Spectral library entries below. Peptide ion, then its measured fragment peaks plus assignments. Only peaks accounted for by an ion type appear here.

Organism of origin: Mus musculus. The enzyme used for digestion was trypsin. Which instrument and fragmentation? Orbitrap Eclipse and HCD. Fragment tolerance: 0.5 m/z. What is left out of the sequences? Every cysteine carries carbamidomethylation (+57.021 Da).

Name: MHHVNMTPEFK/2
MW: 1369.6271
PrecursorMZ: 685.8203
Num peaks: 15
241.13 106 a2
269.11 999 b2
294.20 469 y2
388.12 324 b3-H2O
406.21 492 b3
505.26 149 b4
520.26 767 y4
551.68 570 y9 2+
619.44 223 b5
677.06 160 precursor-H2O 2+
750.21 109 b6
833.31 178 b7-H2O
851.40 117 b7
866.60 629 y7
965.57 535 y8
Reliability: 99%

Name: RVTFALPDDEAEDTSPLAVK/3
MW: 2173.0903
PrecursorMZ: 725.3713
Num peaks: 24
228.17 81 a2 or y2-H2O
317.23 84 y3
344.81 47 b6 2+
504.36 54 b4
527.42 179 y5
573.09 75 b10 2+
575.40 247 b5
576.55 114 b5 iso1
614.45 138 y6
660.45 233 a6
688.42 999 b6
689.42 538 b6 iso1
715.52 199 y7
719.73 86 precursor-H2O 3+
744.28 234 y14 2+
812.44 48 y8-H2O
830.53 283 y8
831.38 124 y8 iso1
900.59 75 b8
959.60 347 y9
960.57 162 y9 iso1
1015.61 196 b9
1016.71 147 b9 iso1
1030.63 170 y10
Reliability: 99%